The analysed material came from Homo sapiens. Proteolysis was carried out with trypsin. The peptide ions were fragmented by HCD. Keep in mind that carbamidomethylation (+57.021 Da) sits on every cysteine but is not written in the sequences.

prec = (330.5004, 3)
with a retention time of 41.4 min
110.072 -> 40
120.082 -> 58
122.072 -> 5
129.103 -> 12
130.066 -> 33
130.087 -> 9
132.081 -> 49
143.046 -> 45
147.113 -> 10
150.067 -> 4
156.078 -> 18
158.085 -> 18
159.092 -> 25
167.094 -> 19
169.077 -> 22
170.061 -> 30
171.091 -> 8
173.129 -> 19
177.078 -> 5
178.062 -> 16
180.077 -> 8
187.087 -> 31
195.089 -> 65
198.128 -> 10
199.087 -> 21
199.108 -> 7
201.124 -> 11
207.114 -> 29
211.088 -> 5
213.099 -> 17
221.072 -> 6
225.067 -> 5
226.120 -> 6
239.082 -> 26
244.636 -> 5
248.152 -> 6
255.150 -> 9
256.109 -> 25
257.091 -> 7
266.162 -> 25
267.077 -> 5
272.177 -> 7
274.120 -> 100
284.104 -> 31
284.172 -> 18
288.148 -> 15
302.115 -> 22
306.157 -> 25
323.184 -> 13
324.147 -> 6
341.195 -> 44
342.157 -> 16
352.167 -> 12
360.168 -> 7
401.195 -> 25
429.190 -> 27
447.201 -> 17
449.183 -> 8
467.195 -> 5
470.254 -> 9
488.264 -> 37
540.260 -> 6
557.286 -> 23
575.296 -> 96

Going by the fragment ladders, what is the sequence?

Precursor: m/z 330.5004; charge: 3+; neutral mass: 988.479 Da.

y ladder (C-terminus first), start = water + proton (19.018):
y1 147.113: +128.095 = K
y2 284.172: +137.059 = H
y3 341.195: +57.023 = G
y4 488.264: +147.069 = F
y5 575.296: +87.032 = S
Gap from the last y ion to MH+: 414.19 = residues not identified by this step

Partial sequence: <414.19>SFGHK.

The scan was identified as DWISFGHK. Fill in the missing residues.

414.19: DWI, 414.190 by calculation
Its calculated mass is 988.477 Da, and the precursor gives 988.479.

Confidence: firm, 99%
Assigned peaks:
110.072  imm. H
120.082  imm. F
129.103  y1-18
130.087  y1-17
147.113  y1
159.092  imm. W
244.636  y4^2
266.162  y2-18
274.120  a2
284.104  b2-18
284.172  y2
288.148  y5^2
302.115  b2
323.184  y3-18
341.195  y3
342.157  internal FGH
429.190  internal SFGH
470.254  y4-18
488.264  y4
557.286  y5-18
575.296  y5